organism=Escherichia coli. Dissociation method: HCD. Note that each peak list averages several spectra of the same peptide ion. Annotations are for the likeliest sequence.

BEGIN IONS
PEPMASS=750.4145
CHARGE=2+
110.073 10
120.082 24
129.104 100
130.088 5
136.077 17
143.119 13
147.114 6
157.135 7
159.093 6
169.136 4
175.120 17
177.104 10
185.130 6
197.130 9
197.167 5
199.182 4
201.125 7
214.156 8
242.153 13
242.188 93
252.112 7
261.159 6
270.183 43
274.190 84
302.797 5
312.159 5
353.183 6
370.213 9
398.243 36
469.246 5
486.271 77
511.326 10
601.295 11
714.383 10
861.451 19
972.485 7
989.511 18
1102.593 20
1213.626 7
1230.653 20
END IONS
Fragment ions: 175.120: y1 +R, 274.190: y2 +V, 486.271: y4 +PD, 601.295: y5 +D, 714.383: y6 +I, 861.451: y7 +F, 989.511: y8 +Q, 1102.593: y9 +L, 1230.653: y10 +Q, 270.183: b2 +[+57.0215]-VL, 398.243: b3 +Q, 511.326: b4 +L, 469.246: y4-NH3, 972.485: y8-NH3, 1213.626: y10-NH3, 129.104: a1, 242.188: a2, 214.156: internal LQ-CO, 242.153: internal LQ, 261.159: internal FI, 312.159: internal PDV, 370.213: internal QLQ, 120.082: immonium F
Proposed peptide: [+57.0215]-VLQLQFIDPDVR, near certain
Formula: C68H110N18O20 | Calculated monoisotopic mass: 1498.8144 Da | Matched intensity: 84% | From protein: UPF0227 protein YcfP (ycfP, P0A8E1)